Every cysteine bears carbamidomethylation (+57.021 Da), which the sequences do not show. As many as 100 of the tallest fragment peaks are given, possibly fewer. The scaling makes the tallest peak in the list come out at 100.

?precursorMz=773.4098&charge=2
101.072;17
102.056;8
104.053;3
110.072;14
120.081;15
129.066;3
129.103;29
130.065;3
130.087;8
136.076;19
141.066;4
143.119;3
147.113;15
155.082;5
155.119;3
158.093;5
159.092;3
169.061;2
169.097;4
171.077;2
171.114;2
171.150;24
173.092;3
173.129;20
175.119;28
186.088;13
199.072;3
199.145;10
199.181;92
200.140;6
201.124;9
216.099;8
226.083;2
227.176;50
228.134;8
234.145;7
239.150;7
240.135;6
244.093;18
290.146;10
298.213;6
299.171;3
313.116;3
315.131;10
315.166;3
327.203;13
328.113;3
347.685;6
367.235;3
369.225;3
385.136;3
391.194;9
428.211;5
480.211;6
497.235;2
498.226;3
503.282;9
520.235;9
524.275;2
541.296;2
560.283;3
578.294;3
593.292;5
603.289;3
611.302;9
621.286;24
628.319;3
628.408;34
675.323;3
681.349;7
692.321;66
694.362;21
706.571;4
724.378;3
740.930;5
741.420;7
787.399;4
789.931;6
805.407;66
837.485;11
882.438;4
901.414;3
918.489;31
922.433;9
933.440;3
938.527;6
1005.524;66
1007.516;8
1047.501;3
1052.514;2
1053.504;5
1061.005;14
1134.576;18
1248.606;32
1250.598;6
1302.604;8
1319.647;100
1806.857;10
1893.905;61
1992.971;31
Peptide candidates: {"IIANESLLATESER": "high"}
PTMs: none
Theoretical neutral mass: 1544.8046 Da
From protein: Arginine N-methyltransferase, putative (Tb10.70.3860, Q38BP3)
Protein positions: 89-102
Ions assigned: 102.056 (immonium E), 155.082 (int. AT-H2O), 158.093 (y1-NH3), 173.092 (int. AT), 173.129 (int. SL-CO), 175.119 (y1), 186.088 (int. AN), 199.181 (a2), 201.124 (int. SL), 216.099 (int. NE-CO), 226.083 (int. NE-H2O), 227.176 (b2), 244.093 (int. NE), 298.213 (b3), 299.171 (int. IAN), 315.131 (int. ANE), 391.194 (y3), 428.211 (int. IANE), 520.235 (y4), 524.275 (b5-NH3), 541.296 (b5), 611.302 (b6-NH3), 621.286 (y5), 692.321 (y6), 741.420 (b7), 787.399 (y7-H2O), 805.407 (y7), 918.489 (y8), 1005.524 (y9), 1248.606 (y11), 1319.647 (y12)

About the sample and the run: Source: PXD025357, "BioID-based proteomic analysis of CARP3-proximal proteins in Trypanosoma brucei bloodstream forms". The sample originates from Trypanosoma brucei. The sample: material: cells; time: bloodstream form. Digest: trypsin. Acquisition was done on Q Exactive. Multiply charged fragments may be listed at their singly charged m/z, since the data were charge-deconvoluted.